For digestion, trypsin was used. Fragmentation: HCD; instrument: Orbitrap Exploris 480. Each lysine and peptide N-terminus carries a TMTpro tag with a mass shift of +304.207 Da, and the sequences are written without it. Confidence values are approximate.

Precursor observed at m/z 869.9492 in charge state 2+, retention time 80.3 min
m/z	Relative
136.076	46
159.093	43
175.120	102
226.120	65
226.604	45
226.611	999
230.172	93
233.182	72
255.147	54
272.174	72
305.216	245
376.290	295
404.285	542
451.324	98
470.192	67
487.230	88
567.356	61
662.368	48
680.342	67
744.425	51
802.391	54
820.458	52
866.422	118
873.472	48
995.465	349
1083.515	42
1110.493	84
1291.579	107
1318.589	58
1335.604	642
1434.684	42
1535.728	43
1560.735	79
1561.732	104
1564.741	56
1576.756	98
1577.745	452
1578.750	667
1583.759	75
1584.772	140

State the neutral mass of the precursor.
The value is 1737.884 Da, the product of (m/z − 1.00728) and 2.

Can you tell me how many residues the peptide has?
12 residues long.

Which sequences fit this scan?
VPQDEWSGYTPR
Certainty: 99%

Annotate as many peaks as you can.
175.120 y1
272.174 y2
680.342 y6
866.422 y7
995.465 y8
1110.493 y9
1335.604 y11
404.285 b1
744.425 b4
873.472 b5
255.147 y2-NH3
1318.589 y11-NH3
376.290 a1
226.120 internal PQ
470.192 internal PQDE
136.076 Y immonium
159.093 W immonium
305.216 cleaved tag

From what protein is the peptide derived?
Disks large-associated protein 1 (Dlgap1, Q9D415), residues 326 to 337.